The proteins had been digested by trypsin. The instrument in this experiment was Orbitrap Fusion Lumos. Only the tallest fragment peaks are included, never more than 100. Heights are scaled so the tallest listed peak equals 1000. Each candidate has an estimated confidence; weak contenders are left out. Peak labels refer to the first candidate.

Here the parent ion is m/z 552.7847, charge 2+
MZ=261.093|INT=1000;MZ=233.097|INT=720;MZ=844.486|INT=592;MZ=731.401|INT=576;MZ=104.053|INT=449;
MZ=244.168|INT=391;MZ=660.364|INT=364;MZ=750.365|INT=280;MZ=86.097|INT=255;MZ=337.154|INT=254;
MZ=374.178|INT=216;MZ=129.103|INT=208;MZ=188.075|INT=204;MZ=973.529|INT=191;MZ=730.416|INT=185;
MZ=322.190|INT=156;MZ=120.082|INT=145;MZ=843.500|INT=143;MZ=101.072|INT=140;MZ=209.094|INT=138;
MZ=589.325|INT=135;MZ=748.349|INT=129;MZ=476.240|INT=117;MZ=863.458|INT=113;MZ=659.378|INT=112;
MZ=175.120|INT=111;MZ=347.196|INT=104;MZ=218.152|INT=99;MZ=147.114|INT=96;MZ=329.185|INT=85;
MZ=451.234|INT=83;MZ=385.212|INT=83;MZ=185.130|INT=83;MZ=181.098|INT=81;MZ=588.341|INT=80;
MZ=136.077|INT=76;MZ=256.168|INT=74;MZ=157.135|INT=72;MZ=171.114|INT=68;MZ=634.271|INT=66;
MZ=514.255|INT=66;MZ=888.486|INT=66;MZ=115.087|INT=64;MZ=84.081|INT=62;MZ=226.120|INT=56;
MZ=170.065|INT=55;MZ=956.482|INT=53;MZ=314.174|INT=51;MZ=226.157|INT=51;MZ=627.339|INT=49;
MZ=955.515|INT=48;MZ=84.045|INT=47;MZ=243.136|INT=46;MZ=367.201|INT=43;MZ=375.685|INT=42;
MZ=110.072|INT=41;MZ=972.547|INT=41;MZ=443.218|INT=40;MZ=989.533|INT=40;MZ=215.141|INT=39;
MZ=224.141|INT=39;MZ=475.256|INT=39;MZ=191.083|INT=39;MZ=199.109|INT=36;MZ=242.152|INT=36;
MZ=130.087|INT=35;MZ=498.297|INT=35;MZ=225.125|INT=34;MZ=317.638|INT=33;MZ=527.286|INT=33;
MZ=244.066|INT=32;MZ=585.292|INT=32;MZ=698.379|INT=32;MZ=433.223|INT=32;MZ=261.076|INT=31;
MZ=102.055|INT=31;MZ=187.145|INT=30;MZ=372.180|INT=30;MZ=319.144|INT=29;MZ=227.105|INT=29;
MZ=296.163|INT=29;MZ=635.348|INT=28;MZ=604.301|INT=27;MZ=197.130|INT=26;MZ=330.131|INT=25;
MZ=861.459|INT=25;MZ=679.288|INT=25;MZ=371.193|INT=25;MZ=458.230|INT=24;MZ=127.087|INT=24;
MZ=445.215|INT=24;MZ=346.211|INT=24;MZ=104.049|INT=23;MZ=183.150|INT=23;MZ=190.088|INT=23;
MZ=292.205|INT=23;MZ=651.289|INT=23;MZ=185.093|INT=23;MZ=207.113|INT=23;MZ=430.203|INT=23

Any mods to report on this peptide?
Yes, the following: deamidation on Q8.

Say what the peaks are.
y1 (147.114); y2 (218.152); y3 (347.196); y4 (476.240); y5 (589.325); y6 (660.364); y7 (731.401); y8 (844.486); y9 (973.529); b2 (261.093); b3 (374.178); b4 (445.215); y1-18 (129.103); y1-17 (130.087); y3-18 (329.185); y4-18 (458.230); y9-18 (955.515); a2 (233.097); internal-LA-28 (157.135); internal-LA (185.130); internal-EL-28 (215.141); internal-EL-18 (225.125); internal-EL (243.136); internal-LAA (256.168); internal-ELA-18 (296.163); internal-ELA (314.174); internal-EQ(+0.98)A (330.131); internal-LEQ(+0.98) (372.180); internal-ELAA (385.212); internal-ALEQ(+0.98) (443.218); E-18 immonium (84.045); K-17 immonium (84.081); L/I immonium (86.097); E immonium (102.055); M immonium (104.053)

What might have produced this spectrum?
MELAALEQ(+0.98)AK (confidence 98%)

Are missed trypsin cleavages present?
No.

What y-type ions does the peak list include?
y1, y2, y3, y4, y5, y6, y7, y8 and y9.

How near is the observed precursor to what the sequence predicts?
theoretical_mz=552.7839; error=+1.4 ppm.